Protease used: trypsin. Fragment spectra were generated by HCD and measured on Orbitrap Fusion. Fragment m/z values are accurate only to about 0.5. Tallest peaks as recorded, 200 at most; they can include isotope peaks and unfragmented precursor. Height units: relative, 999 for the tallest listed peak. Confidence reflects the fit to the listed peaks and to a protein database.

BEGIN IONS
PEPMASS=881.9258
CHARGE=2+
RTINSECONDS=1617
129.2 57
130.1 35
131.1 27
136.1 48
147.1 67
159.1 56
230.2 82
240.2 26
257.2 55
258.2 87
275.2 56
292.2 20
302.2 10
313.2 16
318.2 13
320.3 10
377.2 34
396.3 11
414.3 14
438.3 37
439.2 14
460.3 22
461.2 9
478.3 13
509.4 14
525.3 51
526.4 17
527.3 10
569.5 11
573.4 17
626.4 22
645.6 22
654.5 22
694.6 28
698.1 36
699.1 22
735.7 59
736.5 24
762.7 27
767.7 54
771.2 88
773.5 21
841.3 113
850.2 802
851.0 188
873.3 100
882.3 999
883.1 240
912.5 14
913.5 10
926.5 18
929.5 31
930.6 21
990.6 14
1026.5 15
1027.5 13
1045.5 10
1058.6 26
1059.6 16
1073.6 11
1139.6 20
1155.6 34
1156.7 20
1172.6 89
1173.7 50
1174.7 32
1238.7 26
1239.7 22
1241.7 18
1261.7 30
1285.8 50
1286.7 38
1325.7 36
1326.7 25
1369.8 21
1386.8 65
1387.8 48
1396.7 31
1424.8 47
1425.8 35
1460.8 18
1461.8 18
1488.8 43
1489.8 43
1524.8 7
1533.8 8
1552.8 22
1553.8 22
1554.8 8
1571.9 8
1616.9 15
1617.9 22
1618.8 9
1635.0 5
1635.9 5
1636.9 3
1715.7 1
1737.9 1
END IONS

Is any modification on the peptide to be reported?
Yes, it carries oxidation on M4.

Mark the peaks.
y1: 147.1
y2: 275.2
y3: 438.3
y4: 525.3
y5: 626.4
y6: 773.5
y7: 929.5
y8: 1058.6
y9: 1172.6
y10: 1285.8
y11: 1386.8
b2: 159.1
b3: 230.2
b4: 377.2
b9: 990.6
b11: 1238.7
b12: 1325.7
b13: 1488.8
y1-H2O: 129.2
y2-H2O: 257.2
y2-NH3: 258.2
y9-NH3: 1155.6
y11-NH3: 1369.8
b5-H2O: 460.3
b6-H2O: 573.4
a13: 1460.8
precursor-H2O++: 873.3
Imm-Y: 136.1
y3 isotope: 439.2
b5-H2O isotope: 461.2
y4 isotope: 526.4
y7 isotope: 930.6
y8 isotope: 1059.6
y9-NH3 isotope: 1156.7
y9 isotope: 1173.7
b11 isotope: 1239.7
y10 isotope: 1286.7
b12 isotope: 1326.7
y11 isotope: 1387.8
b13 isotope: 1489.8

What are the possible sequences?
{"SAAM[Oxidation]TLNERFTSYQK": "firm"}

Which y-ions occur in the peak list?
y1, y2, y3, y4, y5, y6, y7, y8, y9, y10 and y11.

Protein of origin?
Bcl-2-associated transcription factor 1 (BCLAF1, Q9NYF8), residues 623 to 637.

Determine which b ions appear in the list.
b2, b3, b4, b9, b11, b12 and b13.

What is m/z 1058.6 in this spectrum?
m/z 1058.6 is y8: the last 8 residues (ERFTSYQK), charge 1+.